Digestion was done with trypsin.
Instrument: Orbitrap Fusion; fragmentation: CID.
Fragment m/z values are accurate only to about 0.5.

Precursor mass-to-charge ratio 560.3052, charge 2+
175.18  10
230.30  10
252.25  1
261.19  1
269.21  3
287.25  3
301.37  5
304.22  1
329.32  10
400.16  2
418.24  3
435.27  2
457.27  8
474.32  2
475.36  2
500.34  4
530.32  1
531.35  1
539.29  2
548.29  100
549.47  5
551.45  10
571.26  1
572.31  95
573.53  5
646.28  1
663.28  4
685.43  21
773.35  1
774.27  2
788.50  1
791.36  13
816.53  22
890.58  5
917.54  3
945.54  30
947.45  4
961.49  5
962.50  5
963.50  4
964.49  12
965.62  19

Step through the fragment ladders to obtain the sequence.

With a charge of 2+, the precursor at m/z 560.3052 amounts to 1118.596 Da as a neutral molecule.

The y series goes from the C-terminus, and its starting value is water plus a proton (19.018):
y1 175.18: +156.16 = R
y2 304.22: +129.04 = E
y3 435.27: +131.05 = M
y4 548.29: +113.02 = L/I
y5 663.28: +114.99 = D
y6 791.36: +128.08 = Q
Step from the final y ion to the whole peptide (MH+): 328.24 = V with the terminal +229.16

b series from the N-terminal end, starting value H+ (1.007):
b1 329.32: +328.31 = V with the terminal +229.16
b2 457.27: +127.95 = Q
b3 572.31: +115.04 = D
b4 685.43: +113.12 = L/I
b5 816.53: +131.10 = M
b6 945.54: +129.01 = E
Going from the last b ion to the whole peptide (MH+ minus water): 156.05 = R

Match: [TMT6plex]-VQDLMER, calculated mass 1118.596 Da. Telling L from I takes more than these masses.

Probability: 99%
What each peak is: 175.18 y1, 304.22 y2, 435.27 y3, 548.29 y4, 663.28 y5, 791.36 y6, 329.32 b1, 457.27 b2, 572.31 b3, 685.43 b4, 816.53 b5, 945.54 b6, 287.25 y2-NH3, 418.24 y3-NH3, 530.32 y4-H2O, 773.35 y6-H2O, 301.37 a1, 917.54 a6, 551.45 precursor-H2O²⁺, 549.47 y4 iso1